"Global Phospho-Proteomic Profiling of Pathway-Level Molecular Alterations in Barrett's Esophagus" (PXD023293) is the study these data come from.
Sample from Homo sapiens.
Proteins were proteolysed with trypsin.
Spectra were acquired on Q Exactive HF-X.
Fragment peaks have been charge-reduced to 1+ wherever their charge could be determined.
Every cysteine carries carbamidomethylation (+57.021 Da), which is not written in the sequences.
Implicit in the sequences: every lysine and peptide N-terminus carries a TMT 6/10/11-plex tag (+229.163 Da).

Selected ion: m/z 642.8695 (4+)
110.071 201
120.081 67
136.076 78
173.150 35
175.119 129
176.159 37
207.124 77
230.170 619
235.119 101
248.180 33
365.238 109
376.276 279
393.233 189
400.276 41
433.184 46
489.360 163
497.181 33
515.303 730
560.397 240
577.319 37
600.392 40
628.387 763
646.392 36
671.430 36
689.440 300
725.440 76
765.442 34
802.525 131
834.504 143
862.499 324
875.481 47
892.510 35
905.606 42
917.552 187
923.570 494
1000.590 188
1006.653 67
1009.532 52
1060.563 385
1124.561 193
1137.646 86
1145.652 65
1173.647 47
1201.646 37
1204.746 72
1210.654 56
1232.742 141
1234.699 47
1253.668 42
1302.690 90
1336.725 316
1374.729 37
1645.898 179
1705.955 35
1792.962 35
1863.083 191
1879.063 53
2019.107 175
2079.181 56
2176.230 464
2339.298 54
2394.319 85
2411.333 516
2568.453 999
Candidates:
* YPSLGQKPGGSDFLMKR: confident, 99%
Modifications: only the fixed ones
Share of listed intensity explained: 39%
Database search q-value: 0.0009
Taxon: Homo sapiens
Precursor neutral mass: 2567.449 Da
Fragment ions: 120.08 is immonium F; 136.08 is immonium Y; 175.12 is y1+; 230.17 is whole tag; 365.24 is a1+; 393.23 is b1+; 577.32 is b3+; 646.39 is y3-NH3+; 875.48 is b6+; 923.57 is y5+; 1204.75 is a7+; 1232.74 is b7+; 1336.73 is y10+; 1645.90 is b12+; 1792.96 is b13+; 1879.06 is y13+; 2079.18 is y15+; 2176.23 is y16+; 2568.45 is parent+